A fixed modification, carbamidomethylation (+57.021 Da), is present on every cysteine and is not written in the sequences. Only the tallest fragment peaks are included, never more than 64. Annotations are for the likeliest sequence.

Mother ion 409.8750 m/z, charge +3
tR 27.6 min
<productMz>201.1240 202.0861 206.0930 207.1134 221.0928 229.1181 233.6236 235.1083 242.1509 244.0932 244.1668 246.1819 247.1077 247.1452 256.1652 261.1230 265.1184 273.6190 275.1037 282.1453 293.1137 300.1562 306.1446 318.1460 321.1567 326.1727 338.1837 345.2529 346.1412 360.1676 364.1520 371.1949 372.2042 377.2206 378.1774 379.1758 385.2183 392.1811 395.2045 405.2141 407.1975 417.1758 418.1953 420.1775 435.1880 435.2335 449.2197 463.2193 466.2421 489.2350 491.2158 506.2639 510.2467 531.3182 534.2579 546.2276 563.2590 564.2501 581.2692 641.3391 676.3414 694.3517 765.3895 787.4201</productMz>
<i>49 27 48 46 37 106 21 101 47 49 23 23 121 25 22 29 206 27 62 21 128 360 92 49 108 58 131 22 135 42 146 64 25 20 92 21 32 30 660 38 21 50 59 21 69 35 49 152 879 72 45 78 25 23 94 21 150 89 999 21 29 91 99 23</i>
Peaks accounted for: 338.1837 = y2 | 395.2045 = y3 | 466.2421 = y4 | 233.6236 = y4++ | 581.2692 = y5 | 694.3517 = y6 | 765.3895 = y7 | 300.1562 = b3 | 463.2193 = b4 | 534.2579 = b5 | 321.1567 = y2-NH3 | 378.1774 = y3-NH3 | 449.2197 = y4-NH3 | 563.2590 = y5-H2O | 676.3414 = y6-H2O | 282.1453 = b3-H2O | 506.2639 = a5 | 201.1240 = internal VE-CO | 207.1134 = internal YA-CO | 221.0928 = internal GY | 229.1181 = internal VE | 235.1083 = internal YA | 244.0932 = internal DAG | 265.1184 = internal EY-CO | 275.1037 = internal EY-H2O | 293.1137 = internal EY | 346.1412 = internal EYA-H2O | 364.1520 = internal EYA | 371.1949 = internal AIDA | 392.1811 = internal VEY
Suggested sequence: AVEYAIDAGYR
Certainty: 99%
Error: +8.1 ppm
Explained intensity: 79%
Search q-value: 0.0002
Organism: Galleria mellonella
Precursor neutral mass: 1226.603 Da
Residues the ladder does not order: A1-E3, Y10-R11

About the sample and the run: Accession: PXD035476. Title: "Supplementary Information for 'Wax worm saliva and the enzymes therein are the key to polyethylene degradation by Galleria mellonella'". Sample source (organism): Galleria mellonella. Conditions of this sample: material: saliva; time: larva; medium: beeswax. The peptides come from proteins digested with trypsin. The peptides were measured on Q Exactive HF.